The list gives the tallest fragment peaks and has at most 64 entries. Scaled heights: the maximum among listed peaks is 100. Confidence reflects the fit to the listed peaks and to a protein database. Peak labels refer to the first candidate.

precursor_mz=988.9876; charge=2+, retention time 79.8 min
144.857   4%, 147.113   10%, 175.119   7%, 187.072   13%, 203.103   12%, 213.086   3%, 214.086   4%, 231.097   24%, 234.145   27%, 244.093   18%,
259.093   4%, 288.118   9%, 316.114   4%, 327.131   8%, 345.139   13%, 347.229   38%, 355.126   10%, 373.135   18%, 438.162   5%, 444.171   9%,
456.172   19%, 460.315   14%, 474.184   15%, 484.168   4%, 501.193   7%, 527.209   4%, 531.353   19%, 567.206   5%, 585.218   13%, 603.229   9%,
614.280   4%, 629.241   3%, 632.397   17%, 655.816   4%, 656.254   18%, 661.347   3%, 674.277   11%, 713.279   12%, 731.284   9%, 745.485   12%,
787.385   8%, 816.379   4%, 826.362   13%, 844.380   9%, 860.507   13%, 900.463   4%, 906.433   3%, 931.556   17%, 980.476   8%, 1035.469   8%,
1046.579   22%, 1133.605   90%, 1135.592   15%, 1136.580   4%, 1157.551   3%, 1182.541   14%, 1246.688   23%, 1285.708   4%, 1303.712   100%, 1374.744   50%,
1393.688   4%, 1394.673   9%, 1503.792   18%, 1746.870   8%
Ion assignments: y1 (147.113), y2 (234.145), y3 (347.229), y4 (460.315), y5 (531.353), y6 (632.397), y7 (745.485), y8 (860.507), y9 (931.556), y10 (1046.579), y11 (1133.605), y12 (1246.688), y13 (1303.712), y14 (1374.744), y15 (1503.792), y18 (1746.870), b2 (231.097), b3 (288.118), b4 (345.139), b5 (474.184), b6 (603.229), b8 (731.284), b9 (844.380), y13-H2O (1285.708), b2-H2O (213.086), b4-H2O (327.131), b5-H2O (456.172), b6-H2O (585.218), b7-H2O (656.254), b8-H2O (713.279), b9-H2O (826.362), a2 (203.103), a9 (816.379), precursor-NH3^2+ (980.476), internal EG (187.072), internal EGG (244.093), internal EE (259.093), internal GEE (316.114), internal EGGE (373.135)
Best match: TEGGEEAGLSDADLTAILSK
Estimated probability: 0.99
Modifications: none
Chemical formula: C82H137N21O35
Precursor mass error: +1.0 ppm
Matched intensity: 82%
Measured neutral mass: 1975.961 Da
Residues whose order the peaks leave open: T1-E2

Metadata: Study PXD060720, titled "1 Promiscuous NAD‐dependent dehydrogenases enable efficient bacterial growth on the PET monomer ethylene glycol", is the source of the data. Sample: Paracoccus denitrificans SD1. The sample: material: cells. Protein digestion was performed with trypsin. Precursors were fragmented using HCD; instrument: Orbitrap Exploris 480.